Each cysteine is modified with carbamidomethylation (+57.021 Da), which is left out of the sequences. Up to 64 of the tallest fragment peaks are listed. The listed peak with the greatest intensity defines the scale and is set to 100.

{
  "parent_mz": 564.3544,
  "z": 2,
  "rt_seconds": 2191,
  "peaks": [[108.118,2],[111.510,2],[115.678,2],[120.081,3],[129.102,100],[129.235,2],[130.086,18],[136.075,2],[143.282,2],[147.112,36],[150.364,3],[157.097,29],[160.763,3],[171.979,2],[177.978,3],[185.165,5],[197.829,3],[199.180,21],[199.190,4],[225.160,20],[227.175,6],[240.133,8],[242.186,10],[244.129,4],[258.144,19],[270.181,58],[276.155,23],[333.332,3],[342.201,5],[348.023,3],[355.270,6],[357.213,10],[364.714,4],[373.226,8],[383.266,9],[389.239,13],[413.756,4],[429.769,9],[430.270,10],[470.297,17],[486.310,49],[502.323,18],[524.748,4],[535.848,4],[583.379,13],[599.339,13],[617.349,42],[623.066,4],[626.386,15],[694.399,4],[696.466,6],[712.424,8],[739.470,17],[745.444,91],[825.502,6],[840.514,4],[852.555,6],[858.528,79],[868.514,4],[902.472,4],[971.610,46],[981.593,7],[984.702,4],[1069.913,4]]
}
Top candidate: GVLLKDILEK [0.99]
Modified residues: none
Calculated mass: 1126.6962 Da
Matched intensity: 85%
Cleavages seen: 9 of 9
Organism: Flavobacterium johnsoniae
Measured neutral mass: 1126.694 Da
Peak identities:
* 129.102 = a2
* 130.086 = y1-NH3
* 147.112 = y1
* 157.097 = b2
* 199.180 = LL-CO internal
* 227.175 = LL internal
* 242.186 = a3
* 244.129 = KD internal
* 258.144 = y2-H2O
* 270.181 = b3
* 276.155 = y2
* 342.201 = DIL internal
* 355.270 = a4
* 357.213 = LKD internal
* 364.714 = y6-NH3++
* 373.226 = y6++
* 383.266 = b4
* 389.239 = y3
* 429.769 = y7++
* 430.270 = y7++ 13C
* 470.297 = LLKD internal
* 486.310 = y8++
* 502.323 = y4
* 535.848 = y9++
* 599.339 = y5-H2O
* 617.349 = y5
* 626.386 = b6
* 739.470 = b7
* 745.444 = y6
* 840.514 = y7-H2O
* 852.555 = b8
* 858.528 = y7
* 971.610 = y8
* 981.593 = b9

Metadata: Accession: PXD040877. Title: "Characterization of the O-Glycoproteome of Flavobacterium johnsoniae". Species sampled: Flavobacterium johnsoniae UW101. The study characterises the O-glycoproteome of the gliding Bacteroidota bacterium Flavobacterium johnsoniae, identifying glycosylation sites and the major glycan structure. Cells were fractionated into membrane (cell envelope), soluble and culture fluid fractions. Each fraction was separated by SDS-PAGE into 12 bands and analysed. Sample details: strain: UW101; extract: SDS-PAGE gel bands, trypsin digest. Proteins were cut into peptides with trypsin. The measurements were made on Orbitrap Fusion Lumos.